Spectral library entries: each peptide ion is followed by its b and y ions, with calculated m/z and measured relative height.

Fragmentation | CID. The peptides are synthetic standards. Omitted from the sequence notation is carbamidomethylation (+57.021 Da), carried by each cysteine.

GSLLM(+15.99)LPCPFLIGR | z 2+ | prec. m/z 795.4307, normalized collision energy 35
- [232.140, 40] <y2>
- [345.224, 50] <y3>
- [371.229, 20] <b4>
- [458.309, 40] <y4>
- [480.260, 10] <y8(2+)>
- [518.264, 60] <b5>
- [536.802, 10] <y9(2+)>
- [610.320, 40] <y10(2+)>
- [631.348, 240] <b6>
- [666.862, 80] <y11(2+)>
- [702.430, 120] <y6>
- [723.404, 40] <y12(2+)>
- [728.401, 40] <b7>
- [766.920, 50] <y13(2+)>
- [862.460, 30] <y7>
- [888.432, 80] <b8>
- [959.513, 1000] <y8>
- [1072.597, 240] <y9>
- [1132.553, 50] <b10>
- [1219.633, 130] <y10>
- [1245.637, 70] <b11>
- [1358.721, 190] <b12>
- [1415.743, 10] <b13>

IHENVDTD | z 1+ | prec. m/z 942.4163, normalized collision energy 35
- [350.119, 20] <y3>
- [380.193, 220] <b3>
- [449.188, 40] <y4>
- [494.236, 150] <b4>
- [563.231, 10] <y5>
- [593.304, 920] <b5>
- [692.273, 120] <y6>
- [708.331, 1000] <b6>
- [809.379, 550] <b7>
- [829.332, 180] <y7>

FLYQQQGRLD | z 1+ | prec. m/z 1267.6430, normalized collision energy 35
- [552.282, 10] <b4>
- [588.310, 20] <y5>
- [680.340, 20] <b5>
- [808.399, 30] <b6>
- [844.427, 30] <y7>
- [1007.490, 50] <y8>
- [1021.521, 1000] <b8>
- [1134.605, 750] <b9>

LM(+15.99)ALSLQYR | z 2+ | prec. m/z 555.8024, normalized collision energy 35
- [175.119, 10] <y1>
- [261.127, 260] <b2>
- [332.164, 290] <b3>
- [333.682, 30] <y5(2+)>
- [338.182, 150] <y2>
- [425.743, 100] <y7(2+)>
- [445.248, 190] <b4>
- [466.241, 150] <y3>
- [499.260, 130] <y8(2+)>
- [532.280, 70] <b5>
- [579.325, 150] <y4>
- [645.364, 50] <b6>
- [666.357, 650] <y5>
- [773.423, 80] <b7>
- [779.441, 320] <y6>
- [850.478, 1000] <y7>
- [936.486, 40] <b8>

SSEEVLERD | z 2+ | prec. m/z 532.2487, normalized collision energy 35
- [175.071, 40] <b2>
- [290.146, 270] <y2>
- [304.114, 40] <b3>
- [316.174, 10] <y5(2+)>
- [419.188, 390] <y3>
- [433.157, 140] <b4>
- [445.217, 110] <y7(2+)>
- [465.730, 1000] <b8(2+)>
- [488.733, 30] <y8(2+)>
- [631.341, 250] <y5>
- [645.309, 180] <b6>
- [760.384, 180] <y6>
- [774.352, 110] <b7>
- [889.426, 110] <y7>
- [930.453, 90] <b8>

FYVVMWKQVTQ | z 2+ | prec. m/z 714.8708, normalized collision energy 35
- [248.124, 290] <y2>
- [311.139, 190] <b2>
- [347.193, 40] <y3>
- [410.207, 310] <b3>
- [460.737, 40] <y7(2+)>
- [475.251, 80] <y4>
- [477.749, 30] <b7(2+)>
- [509.276, 190] <b4>
- [510.271, 110] <y8(2+)>
- [541.778, 130] <b8(2+)>
- [559.805, 60] <y9(2+)>
- [591.312, 40] <b9(2+)>
- [603.346, 500] <y5>
- [640.316, 490] <b5>
- [641.836, 680] <b10(2+)>
- [789.425, 840] <y6>
- [826.396, 410] <b6>
- [920.466, 600] <y7>
- [954.491, 90] <b7>
- [1019.534, 430] <y8>
- [1082.549, 130] <b8>
- [1118.603, 190] <y9>
- [1181.618, 1000] <b9>
- [1281.666, 140] <y10>
- [1282.665, 630] <b10>

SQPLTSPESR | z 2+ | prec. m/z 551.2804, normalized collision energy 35
- [216.098, 270] <b2>
- [426.235, 60] <b4>
- [443.735, 950] <y8(2+)>
- [488.246, 50] <y4>
- [527.282, 60] <b5>
- [575.278, 100] <y5>
- [614.314, 20] <b6>
- [676.326, 90] <y6>
- [789.410, 10] <y7>
- [886.463, 1000] <y8>

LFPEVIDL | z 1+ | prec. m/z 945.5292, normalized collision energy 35
- [360.213, 20] <y3>
- [459.281, 40] <y4>
- [487.255, 40] <b4>
- [586.324, 240] <b5>
- [685.377, 1000] <y6>
- [699.408, 530] <b6>
- [814.435, 320] <b7>
- [832.445, 40] <y7>